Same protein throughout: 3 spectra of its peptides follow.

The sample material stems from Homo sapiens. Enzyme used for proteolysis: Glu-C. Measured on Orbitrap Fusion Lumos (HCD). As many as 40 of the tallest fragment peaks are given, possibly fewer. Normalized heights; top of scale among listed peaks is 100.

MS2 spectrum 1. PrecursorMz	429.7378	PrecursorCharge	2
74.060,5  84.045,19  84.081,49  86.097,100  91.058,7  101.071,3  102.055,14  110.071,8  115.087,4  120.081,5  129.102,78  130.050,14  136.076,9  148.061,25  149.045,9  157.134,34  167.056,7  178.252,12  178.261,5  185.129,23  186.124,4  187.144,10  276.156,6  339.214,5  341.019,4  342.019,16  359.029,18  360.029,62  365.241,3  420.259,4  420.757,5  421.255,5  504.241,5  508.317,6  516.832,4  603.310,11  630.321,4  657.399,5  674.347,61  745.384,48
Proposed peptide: LAAVREAE (very strong)
Peak identities:
- 84.045: imm(E-H2O)
- 86.097: imm(L/I)
- 102.055: imm(E)
- 130.050: y1-H2O
- 148.061: y1
- 157.134: a2
- 185.129: b2
- 504.241: y4
- 603.310: y5
- 674.347: y6
- 745.384: y7

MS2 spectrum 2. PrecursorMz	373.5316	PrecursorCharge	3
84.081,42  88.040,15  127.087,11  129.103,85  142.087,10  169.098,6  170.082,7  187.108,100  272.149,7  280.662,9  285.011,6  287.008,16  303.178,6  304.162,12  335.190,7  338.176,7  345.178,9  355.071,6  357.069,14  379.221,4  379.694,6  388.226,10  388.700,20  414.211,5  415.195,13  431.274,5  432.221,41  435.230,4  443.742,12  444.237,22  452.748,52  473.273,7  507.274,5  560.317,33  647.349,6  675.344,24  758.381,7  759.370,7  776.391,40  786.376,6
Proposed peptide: DVKTDKQRE (very strong)
Peak identities:
- 84.081: imm(K-NH3)
- 88.040: a1
- 187.108: a2
- 272.149: y4-NH3 2+
- 280.662: y4 2+
- 304.162: y2
- 335.190: y8 3+
- 338.176: y5 2+
- 345.178: internal KTD
- 379.694: y6-H2O 2+
- 388.700: y6 2+
- 414.211: y3-H2O
- 415.195: y3-NH3
- 432.221: y3
- 443.742: y7-H2O 2+
- 452.748: y7 2+
- 473.273: internal KTDK
- 560.317: y4
- 675.344: y5
- 758.381: y6-H2O
- 759.370: y6-NH3
- 776.391: y6

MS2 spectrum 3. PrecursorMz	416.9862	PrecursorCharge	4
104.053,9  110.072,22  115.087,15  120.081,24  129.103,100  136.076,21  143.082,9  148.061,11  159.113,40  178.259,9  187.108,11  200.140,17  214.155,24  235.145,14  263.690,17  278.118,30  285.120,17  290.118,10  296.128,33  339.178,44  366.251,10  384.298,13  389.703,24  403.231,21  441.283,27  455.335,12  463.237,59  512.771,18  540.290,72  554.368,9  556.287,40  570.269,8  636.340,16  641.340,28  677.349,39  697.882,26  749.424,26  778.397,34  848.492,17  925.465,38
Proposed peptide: AAKLGLSVFTHHRVE (very strong)
Peak identities:
- 110.072: imm(H)
- 115.087: a2
- 120.081: imm(F)
- 143.082: b2
- 148.061: y1
- 159.113: internal SV-CO
- 187.108: internal SV
- 200.140: internal AK
- 339.178: y5 2+
- 366.251: b4-H2O
- 389.703: y6 2+
- 403.231: y3
- 441.283: b5
- 463.237: y7 2+
- 512.771: y8 2+
- 540.290: y4
- 554.368: b6
- 556.287: y9 2+
- 641.340: y11 2+
- 677.349: y5
- 697.882: y12 2+
- 778.397: y6
- 925.465: y7

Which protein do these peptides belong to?
Multiple myeloma tumor-associated protein 2 (MMTAG2, Q9BU76).

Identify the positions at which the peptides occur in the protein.
DVKTDKQRE (20-28), LAAVREAE (67-74), AAKLGLSVFTHHRVE (140-154).

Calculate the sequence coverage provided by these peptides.
32 of its 263 residues (12%).